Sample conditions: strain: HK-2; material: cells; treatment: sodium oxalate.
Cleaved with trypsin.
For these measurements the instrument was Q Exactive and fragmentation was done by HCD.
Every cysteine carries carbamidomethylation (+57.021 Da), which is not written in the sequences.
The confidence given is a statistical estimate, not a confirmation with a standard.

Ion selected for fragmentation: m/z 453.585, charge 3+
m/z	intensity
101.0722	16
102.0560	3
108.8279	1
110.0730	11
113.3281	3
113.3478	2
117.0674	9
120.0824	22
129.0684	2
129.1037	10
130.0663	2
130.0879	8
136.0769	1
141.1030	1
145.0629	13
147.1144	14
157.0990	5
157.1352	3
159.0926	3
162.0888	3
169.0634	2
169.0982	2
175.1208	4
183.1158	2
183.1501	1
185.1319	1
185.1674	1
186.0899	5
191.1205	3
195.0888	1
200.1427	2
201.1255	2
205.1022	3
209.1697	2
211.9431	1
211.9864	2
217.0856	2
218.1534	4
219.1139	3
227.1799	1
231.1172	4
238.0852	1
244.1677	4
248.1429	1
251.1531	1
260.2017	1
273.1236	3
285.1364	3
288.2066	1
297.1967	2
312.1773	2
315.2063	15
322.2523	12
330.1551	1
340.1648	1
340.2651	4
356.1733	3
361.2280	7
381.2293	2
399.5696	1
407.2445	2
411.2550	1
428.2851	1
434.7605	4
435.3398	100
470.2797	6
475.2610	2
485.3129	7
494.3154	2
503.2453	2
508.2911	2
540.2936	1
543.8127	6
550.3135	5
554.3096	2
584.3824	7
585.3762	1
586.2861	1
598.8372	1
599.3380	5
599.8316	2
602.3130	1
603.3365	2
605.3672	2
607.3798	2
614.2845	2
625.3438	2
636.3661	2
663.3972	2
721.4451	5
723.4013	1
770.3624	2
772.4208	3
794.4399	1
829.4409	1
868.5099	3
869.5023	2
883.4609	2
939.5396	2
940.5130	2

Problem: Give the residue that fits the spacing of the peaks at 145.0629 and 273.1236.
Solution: A difference of 128.0607 is observed; it matches glutamine (Q), residue mass 128.0586.

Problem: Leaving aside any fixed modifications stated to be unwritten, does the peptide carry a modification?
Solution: No modifications to list.

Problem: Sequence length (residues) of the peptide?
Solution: Residues: 13.

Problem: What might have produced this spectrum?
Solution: SGQFAFHVGLPAK [99%]

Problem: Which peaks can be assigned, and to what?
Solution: 101.0722 -> imm Q | 110.0730 -> imm H | 117.0674 -> a2 | 120.0824 -> imm F | 129.1037 -> y1-H2O | 130.0879 -> y1-NH3 | 145.0629 -> b2 | 147.1144 -> y1 | 200.1427 -> y2-H2O | 201.1255 -> y2-NH3 | 218.1534 -> y2 | 273.1236 -> b3 | 297.1967 -> y3-H2O | 315.2063 -> y3 | 356.1733 -> internal AFH | 361.2280 -> y7++ | 407.2445 -> internal HVGL | 428.2851 -> y4 | 434.7605 -> y8++ | 470.2797 -> y9++ | 485.3129 -> y5 | 503.2453 -> internal FAFH | 543.8127 -> y10++ | 584.3824 -> y6 | 599.3380 -> y11-NH3++ | 636.3661 -> y12++ | 721.4451 -> y7 | 868.5099 -> y8 | 939.5396 -> y9

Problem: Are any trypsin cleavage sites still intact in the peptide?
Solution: Zero.

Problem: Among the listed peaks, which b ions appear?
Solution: b2 and b3.

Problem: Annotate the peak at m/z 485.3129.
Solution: You are looking at y5 at m/z 485.3129, which corresponds to the last 5 residues (GLPAK), charge 1+.

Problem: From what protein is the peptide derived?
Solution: Glutaminase kidney isoform, mitochondrial (GLS, O94925), residues 469 to 481 (other genes whose proteins hold it: 1).